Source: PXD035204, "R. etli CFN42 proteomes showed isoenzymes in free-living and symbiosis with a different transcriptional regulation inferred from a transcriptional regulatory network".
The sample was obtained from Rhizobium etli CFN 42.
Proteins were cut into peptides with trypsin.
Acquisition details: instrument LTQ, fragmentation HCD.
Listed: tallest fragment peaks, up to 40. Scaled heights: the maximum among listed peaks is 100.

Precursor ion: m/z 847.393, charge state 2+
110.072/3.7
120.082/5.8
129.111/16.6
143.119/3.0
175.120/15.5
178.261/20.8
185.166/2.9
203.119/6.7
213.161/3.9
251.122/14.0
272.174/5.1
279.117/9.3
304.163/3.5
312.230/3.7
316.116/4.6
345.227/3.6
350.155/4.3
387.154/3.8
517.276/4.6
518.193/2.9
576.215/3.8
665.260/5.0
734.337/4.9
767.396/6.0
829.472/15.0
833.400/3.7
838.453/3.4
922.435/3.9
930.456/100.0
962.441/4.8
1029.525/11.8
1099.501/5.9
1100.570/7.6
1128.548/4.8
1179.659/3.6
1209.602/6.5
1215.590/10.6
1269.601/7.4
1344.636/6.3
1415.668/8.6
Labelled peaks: y1 = 175.120, y2 = 304.163, y6 = 734.337, y7 = 833.400, y8 = 930.456, y9 = 1029.525, y10 = 1100.570, y11 = 1215.590, y12 = 1344.636, y13 = 1415.668, b2 = 279.117, b3 = 350.155, b6 = 665.260, b5-H2O = 576.215, a2 = 251.122, int. AED = 316.116, int. AEDA = 387.154, Imm-F = 120.082
Top hit: FMAEDAVPVATEEER
Match confidence: 99%
Elemental formula: C72H112N18O27S | Theoretical neutral mass: 1692.7665 Da | Matched intensity: 62% | Bond coverage: 10 of 14 | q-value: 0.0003 | Taxon: Rhizobium etli | Order not fixed by the main ion series: F1-M2, A10-E13